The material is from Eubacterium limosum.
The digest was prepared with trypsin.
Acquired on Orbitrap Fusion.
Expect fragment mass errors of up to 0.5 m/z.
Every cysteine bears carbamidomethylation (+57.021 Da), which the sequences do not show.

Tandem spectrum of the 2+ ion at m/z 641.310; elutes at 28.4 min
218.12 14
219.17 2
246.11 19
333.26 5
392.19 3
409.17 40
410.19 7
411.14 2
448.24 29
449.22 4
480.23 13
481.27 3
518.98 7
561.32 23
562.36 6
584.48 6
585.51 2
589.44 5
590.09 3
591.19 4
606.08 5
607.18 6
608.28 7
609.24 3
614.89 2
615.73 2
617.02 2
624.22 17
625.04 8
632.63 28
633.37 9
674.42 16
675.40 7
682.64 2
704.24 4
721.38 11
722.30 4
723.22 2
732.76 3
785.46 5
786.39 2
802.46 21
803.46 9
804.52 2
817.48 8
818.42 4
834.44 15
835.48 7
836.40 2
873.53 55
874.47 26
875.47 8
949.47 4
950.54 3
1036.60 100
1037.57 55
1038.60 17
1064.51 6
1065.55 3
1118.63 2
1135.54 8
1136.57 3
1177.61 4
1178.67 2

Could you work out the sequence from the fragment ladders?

The precursor, m/z 641.310 with charge state 2+, has neutral mass 1280.605 Da.

With water plus a proton (19.018) as the starting point, the y ladder from the C-terminus reads:
y(n) 333.26: +314.24 = a gap that fits K/Q + W (order open)
y(n) 448.24: +114.98 = D
y(n) 561.32: +113.08 = L/I
y(n) 674.42: +113.10 = L/I
y(n) 802.46: +128.04 = K/Q
y(n) 873.53: +71.07 = A
y(n) 1036.60: +163.07 = Y
From the last y ion to the whole peptide (MH+): 245.01 = a gap that fits M + N (order open)

Stepping through the b ions from the N-terminus, beginning from a proton (1.007):
b2 246.11: +245.10 = a gap that fits M + N (order open)
b3 409.17: +163.06 = Y
b4 480.23: +71.06 = A
b5 608.28: +128.05 = K/Q
b6 721.38: +113.10 = L/I
b7 834.44: +113.06 = L/I
b8 949.47: +115.03 = D
b9 1064.51: +115.04 = D
b10 1135.54: +71.03 = A
Gap from the last b ion to MH+ - H2O: 128.06 = K/Q

So far the sequence reads (245.10 Da)YA(K/Q)LLDDA(K/Q), with masses in place of the unread parts. Read L as L or I.

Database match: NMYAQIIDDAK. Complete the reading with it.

The gap of 245.10 is NM, calculated 245.083.
The whole peptide comes to 1280.607 Da, against 1280.605 measured.

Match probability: 0.99
Ion assignments:
1036.60: y9
1037.57: y9 iso1
873.53: y8
409.17: b3
448.24: y4
632.63: parent-H2O^2
874.47: y8 iso1
561.32: y5
802.46: y7
246.11: b2
674.42: y6
834.44: b7
218.12: a2 or y2
480.23: b4
721.38: b6
803.46: y7 iso1
1135.54: b10
817.48: b7-NH3
410.19: b3 iso1
608.28: b5
675.40: y6 iso1
835.48: b7 iso1
518.98: y9^2
562.36: y5 iso1
584.48: y10^2
1064.51: b9
785.46: y7-NH3
333.26: y3
949.47: b8
449.22: y4 iso1
722.30: b6 iso1
818.42: b7-NH3 iso1
591.19: b5-NH3
1136.57: b10 iso1
609.24: b5 iso1
481.27: b4 iso1
950.54: b8 iso1
392.19: b3-NH3
1065.55: b9 iso1
786.39: y7-NH3 iso1
1118.63: b10-NH3